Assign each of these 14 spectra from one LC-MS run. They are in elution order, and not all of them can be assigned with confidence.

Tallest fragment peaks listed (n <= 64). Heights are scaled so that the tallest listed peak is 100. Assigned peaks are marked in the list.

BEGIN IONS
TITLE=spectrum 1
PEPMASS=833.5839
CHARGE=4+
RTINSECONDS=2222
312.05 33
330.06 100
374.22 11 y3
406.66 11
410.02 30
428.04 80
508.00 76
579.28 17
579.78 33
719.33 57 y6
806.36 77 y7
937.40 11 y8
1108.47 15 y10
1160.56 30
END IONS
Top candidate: NASNDQSGEGM[Oxidation]LGAGTGMDAN[Deamidated]GNGGNMSSEEQAR
Chance of being right: 25%
Alternative assignments: NASNDQSGEGM[Oxidation]LGAGTGMDANGN[Deamidated]GGNMSSEEQAR (20%); NASN[Deamidated]DQSGEGM[Oxidation]LGAGTGMDANGNGGNMSSEEQAR (5%); another sequence or form (50%)

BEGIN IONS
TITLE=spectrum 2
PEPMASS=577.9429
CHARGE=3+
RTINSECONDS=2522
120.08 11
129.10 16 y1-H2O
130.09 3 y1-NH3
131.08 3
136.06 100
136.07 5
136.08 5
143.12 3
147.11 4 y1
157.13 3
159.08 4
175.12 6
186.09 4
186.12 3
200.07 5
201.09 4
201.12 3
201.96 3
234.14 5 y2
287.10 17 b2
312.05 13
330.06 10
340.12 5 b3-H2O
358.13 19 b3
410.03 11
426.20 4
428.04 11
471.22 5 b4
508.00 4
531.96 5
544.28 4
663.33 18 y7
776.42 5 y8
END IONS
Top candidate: [Carbamidomethyl]-DNAIGDANQLSAEAASK
Chance of being right: 35%
Alternative assignments: another sequence or form (65%)

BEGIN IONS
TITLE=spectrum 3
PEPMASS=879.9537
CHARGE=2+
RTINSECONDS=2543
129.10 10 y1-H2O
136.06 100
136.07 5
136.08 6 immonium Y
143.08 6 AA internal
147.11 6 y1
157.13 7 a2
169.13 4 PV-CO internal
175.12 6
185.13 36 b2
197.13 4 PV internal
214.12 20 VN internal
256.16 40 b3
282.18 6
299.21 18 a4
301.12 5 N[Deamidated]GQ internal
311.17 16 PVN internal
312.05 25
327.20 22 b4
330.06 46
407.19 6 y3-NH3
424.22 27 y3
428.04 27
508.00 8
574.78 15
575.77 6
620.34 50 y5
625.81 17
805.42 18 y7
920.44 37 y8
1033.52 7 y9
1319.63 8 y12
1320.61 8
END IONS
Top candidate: IAAALGDNIN[Deamidated]GQPVNYK
Chance of being right: 99%
Modifications: deamidation on N10
Chemical formula: C77H123N21O26

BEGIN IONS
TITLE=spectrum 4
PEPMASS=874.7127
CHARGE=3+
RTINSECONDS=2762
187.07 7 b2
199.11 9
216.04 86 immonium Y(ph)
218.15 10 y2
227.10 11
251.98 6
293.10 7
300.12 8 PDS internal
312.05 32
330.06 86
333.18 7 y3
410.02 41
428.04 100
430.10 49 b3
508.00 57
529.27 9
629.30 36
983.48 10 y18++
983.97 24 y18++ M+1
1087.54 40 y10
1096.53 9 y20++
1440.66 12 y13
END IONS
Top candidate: ADY[Phospho]PEPDSLISEHPTEQEAVDAK picked at isotope +1
Chance of being right: 90%
Modifications: phosphorylation on Y3
Chemical formula: C109H166N27O46P

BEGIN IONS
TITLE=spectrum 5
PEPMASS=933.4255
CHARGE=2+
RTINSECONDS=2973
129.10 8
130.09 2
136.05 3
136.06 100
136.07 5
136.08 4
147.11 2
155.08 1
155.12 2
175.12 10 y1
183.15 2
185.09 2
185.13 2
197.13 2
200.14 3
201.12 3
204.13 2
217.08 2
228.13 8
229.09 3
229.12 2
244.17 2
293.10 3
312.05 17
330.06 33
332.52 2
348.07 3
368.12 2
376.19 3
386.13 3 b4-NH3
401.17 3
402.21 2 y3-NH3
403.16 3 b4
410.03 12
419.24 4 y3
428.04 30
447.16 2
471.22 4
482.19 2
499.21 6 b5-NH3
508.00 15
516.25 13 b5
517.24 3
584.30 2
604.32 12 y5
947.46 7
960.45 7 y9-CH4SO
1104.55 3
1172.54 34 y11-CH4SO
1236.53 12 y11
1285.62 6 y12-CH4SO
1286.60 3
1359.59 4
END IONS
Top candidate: SSNNLLPDSM[Oxidation]ADANPFR picked at isotope +1
Chance of being right: 80%
Alternative assignments: another sequence or form (20%)

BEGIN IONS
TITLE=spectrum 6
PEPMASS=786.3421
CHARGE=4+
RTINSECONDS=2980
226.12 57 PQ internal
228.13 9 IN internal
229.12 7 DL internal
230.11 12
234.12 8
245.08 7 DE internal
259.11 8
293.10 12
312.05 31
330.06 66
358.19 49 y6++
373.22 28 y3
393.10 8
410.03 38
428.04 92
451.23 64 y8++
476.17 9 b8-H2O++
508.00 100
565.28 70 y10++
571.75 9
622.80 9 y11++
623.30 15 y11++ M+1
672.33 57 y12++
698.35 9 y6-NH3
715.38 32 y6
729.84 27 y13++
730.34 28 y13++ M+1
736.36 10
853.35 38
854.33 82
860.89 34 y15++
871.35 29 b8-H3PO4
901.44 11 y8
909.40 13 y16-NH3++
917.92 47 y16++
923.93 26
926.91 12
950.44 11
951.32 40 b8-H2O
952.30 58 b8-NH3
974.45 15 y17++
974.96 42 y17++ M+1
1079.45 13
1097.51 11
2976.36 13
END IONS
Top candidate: QS[Phospho]SERDADPQINFDDVDLDADEGRPTR picked at isotope +1
Chance of being right: 45%
Alternative assignments: QSS[Phospho]ERDADPQINFDDVDLDADEGRPTR picked at isotope +1 (45%)
Positional isomers that this scan does not fully resolve.

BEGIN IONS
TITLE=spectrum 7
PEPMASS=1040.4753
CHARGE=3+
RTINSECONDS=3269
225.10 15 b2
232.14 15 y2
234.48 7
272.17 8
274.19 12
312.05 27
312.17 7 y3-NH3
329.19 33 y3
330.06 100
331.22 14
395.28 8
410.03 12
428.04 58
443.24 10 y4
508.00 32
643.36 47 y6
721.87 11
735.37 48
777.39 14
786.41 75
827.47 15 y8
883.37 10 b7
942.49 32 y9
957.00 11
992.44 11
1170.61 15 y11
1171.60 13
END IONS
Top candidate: SHWSEQQQTTEAGS[Phospho]PTLEVDALSLNPGR picked at isotope +1
Chance of being right: 65%
Alternative assignments: SHWSEQQQT[Phospho]TEAGSPTLEVDALSLNPGR picked at isotope +1 (5%); SHWSEQQQTT[Phospho]EAGSPTLEVDALSLNPGR picked at isotope +1 (5%); SHWSEQQQTTEAGSPT[Phospho]LEVDALSLNPGR picked at isotope +1 (5%); another sequence or form (20%)
Positional isomers that this scan does not fully resolve.

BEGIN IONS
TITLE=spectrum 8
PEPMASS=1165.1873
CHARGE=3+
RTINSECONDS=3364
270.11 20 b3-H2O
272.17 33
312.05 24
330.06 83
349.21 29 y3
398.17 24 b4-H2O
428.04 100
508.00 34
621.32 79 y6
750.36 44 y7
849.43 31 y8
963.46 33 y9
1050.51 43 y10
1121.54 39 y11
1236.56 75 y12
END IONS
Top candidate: GETQINDQLIGYGQWEYNM[Oxidation]DASNVEGSQTTK picked at isotope +1
Chance of being right: 55%
Alternative assignments: GETQIN[Deamidated]DQLIGYGQWEYNM[Oxidation]DASNVEGSQTTK (15%); GETQINDQLIGYGQWEYN[Deamidated]M[Oxidation]DASNVEGSQTTK (10%); another sequence or form (20%)
The extra dalton could be deamidation or an isotope peak.

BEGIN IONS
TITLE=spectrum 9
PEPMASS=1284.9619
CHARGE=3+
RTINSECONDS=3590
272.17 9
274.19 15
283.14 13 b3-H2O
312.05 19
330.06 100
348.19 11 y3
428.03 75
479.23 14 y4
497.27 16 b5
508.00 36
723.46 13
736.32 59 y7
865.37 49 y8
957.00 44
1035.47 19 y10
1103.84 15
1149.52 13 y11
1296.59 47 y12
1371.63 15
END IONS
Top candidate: DGKPVTVTVELQQSNQTQVDSSTIFNGIEGAEMSNK picked at isotope +1
Chance of being right: 55%
Alternative assignments: another sequence or form (45%)

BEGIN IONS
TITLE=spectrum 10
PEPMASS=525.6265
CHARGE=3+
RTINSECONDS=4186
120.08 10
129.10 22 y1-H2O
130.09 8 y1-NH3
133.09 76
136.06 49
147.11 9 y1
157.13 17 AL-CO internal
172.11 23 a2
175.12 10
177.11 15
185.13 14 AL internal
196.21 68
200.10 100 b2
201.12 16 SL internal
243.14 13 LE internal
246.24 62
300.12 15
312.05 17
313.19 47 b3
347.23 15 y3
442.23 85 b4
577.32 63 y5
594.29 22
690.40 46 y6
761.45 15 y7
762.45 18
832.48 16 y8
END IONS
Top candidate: [Carbamidomethyl]-AALESTLAAITESLK
Chance of being right: 75%
Alternative assignments: another sequence or form (25%)

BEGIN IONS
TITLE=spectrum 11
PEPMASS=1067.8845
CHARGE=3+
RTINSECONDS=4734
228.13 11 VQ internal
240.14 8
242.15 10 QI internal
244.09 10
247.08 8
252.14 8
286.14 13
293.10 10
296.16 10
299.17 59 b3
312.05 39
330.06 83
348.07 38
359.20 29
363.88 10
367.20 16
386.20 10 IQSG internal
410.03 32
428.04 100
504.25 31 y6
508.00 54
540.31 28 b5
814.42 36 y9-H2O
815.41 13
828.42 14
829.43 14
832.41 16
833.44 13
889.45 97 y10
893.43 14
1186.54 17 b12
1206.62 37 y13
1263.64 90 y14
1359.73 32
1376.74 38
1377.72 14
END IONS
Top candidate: AVQIQSGDDSNAIGAIGGAVLGGFLGNTIGGGTGR picked at isotope +1
Chance of being right: 90%
Modifications: none
Chemical formula: C135H222N42O48
Source protein: Outer membrane lipoprotein pcp (slyB, A0A447S904)
Position in protein: 50-84
Organism: Klebsiella pneumoniae

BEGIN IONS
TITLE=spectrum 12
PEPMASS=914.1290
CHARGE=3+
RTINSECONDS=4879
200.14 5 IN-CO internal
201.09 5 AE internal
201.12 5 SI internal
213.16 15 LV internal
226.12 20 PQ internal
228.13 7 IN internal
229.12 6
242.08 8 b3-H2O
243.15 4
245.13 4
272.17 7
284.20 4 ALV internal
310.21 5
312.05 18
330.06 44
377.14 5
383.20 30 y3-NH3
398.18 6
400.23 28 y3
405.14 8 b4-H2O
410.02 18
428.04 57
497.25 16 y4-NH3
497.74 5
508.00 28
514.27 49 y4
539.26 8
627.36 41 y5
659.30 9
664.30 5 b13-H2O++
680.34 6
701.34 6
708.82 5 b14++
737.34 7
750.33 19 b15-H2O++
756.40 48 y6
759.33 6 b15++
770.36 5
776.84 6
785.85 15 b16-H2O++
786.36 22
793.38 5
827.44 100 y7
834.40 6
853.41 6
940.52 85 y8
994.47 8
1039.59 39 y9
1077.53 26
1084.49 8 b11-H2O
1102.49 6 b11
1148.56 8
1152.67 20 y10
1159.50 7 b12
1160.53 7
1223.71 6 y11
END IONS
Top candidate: N[Deamidated]GSYPSGHTSIGWATALVLAEINPQR
Chance of being right: 85%
Alternative assignments: another sequence or form (15%)
Modifications: deamidation on N1
Chemical formula: C121H186N34O39

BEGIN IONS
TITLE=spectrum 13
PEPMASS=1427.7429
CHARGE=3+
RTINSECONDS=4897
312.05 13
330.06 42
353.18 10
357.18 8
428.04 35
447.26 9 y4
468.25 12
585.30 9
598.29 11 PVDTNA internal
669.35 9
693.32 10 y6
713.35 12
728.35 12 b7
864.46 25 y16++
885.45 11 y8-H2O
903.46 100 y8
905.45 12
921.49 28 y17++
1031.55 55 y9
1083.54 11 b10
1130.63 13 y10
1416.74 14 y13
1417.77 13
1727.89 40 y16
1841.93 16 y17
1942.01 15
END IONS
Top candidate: GDVSQQLQQVQNFIGQGVDAIIVNPVDTNAVKPIMDQATK picked at isotope +2
Chance of being right: 80%
Alternative assignments: GDVSQQLQQVQN[Deamidated]FIGQGVDAIIVNPVDTNAVKPIMDQATK picked at isotope +1 (5%); another sequence or form (15%)
The extra dalton could be deamidation or an isotope peak.

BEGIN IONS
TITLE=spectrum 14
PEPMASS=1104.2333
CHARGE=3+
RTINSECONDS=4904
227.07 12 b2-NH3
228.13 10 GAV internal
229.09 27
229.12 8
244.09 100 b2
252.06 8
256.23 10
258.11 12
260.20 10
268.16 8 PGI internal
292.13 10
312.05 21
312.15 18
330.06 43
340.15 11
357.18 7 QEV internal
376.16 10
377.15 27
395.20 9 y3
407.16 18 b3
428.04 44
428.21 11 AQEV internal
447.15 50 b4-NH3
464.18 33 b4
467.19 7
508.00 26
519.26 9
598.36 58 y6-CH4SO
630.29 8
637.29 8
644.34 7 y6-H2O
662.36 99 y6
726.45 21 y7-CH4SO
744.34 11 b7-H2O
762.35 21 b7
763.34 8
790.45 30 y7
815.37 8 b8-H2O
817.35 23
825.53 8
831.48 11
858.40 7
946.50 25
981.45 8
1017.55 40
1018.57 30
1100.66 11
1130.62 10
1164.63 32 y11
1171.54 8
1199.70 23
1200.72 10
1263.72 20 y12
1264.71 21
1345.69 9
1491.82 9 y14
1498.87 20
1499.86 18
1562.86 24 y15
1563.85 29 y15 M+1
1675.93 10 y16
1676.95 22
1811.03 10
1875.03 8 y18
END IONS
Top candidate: DQYGINAASSAQEVAQIADIVFGAVKPGIM[Oxidation]TK picked at isotope +2
Chance of being right: 85%
Alternative assignments: another sequence or form (15%)
Modifications: oxidation on M30
Chemical formula: C145H234N38O48S

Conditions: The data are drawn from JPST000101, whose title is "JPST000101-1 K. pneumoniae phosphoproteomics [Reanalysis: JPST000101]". The sample comes from Klebsiella pneumoniae. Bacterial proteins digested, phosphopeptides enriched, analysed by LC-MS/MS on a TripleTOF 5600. Recorded for this sample: extract: phosphopeptide enrichment. Digestion: trypsin. Spectra from TripleTOF 5600.